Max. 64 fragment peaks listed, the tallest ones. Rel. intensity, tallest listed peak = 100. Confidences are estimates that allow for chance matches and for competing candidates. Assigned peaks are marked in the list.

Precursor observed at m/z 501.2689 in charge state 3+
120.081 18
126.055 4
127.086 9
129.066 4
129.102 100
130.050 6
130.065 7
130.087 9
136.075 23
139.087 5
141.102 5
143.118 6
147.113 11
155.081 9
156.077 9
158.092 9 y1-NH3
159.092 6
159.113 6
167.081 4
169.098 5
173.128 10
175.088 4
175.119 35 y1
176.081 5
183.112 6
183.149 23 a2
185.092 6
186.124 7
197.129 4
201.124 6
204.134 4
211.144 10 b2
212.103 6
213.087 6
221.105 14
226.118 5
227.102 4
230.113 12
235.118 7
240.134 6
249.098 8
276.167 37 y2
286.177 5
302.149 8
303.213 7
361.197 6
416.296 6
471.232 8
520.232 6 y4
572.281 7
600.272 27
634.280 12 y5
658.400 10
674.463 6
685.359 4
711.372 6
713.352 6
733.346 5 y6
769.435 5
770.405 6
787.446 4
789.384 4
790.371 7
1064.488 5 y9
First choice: PLVKTTEVNEDTR (0.99)
PTMs: none
Monoisotopic mass: 1500.7784 Da
Matched intensity: 22%
Precursor neutral mass: 1500.785 Da
Stretches of unproven order: P1-L2, V3-K4, T5-E7, E10-D11

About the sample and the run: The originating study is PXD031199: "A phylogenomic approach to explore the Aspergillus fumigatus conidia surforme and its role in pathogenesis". Experimental condition: material: conidial surface peptides (trypsin shaving); medium: potato dextrose agar. Protease used: trypsin. The mass spectrometer was Q Exactive HF.